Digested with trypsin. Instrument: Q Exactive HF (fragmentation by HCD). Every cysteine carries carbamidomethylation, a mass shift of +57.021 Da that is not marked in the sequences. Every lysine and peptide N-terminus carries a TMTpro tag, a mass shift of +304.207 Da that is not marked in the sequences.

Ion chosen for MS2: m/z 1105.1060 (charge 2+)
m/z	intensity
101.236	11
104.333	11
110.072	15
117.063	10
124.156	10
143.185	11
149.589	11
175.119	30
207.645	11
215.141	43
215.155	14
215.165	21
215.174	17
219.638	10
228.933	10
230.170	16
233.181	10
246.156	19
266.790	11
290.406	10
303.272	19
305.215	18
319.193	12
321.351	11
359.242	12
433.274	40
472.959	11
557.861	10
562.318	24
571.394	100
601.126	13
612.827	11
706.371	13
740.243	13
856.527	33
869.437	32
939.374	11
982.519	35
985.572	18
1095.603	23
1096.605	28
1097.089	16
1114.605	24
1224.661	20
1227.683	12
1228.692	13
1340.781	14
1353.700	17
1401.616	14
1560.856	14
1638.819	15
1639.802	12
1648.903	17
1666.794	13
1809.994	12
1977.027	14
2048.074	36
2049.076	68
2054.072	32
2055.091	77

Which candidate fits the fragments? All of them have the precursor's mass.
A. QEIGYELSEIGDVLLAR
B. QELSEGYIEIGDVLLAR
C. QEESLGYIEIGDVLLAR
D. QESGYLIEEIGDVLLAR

(D)
The b and y ion matches total 11 for A, 11 for B, 11 for C and 17 for D.

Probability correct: 99%
Annotation:
  571.394 y5
  433.274 b1
  982.519 b6
  856.527 y8
  869.437 b5
  175.119 y1
  1096.605 prec-NH3^2+
  1114.605 y10
  562.318 b2
  1095.603 b7
  246.156 y2
  305.215 whole tag
  985.572 y9
  1353.700 b9
  1638.819 b12
  1560.856 y14
  1340.781 y12
  706.371 b4
  359.242 y3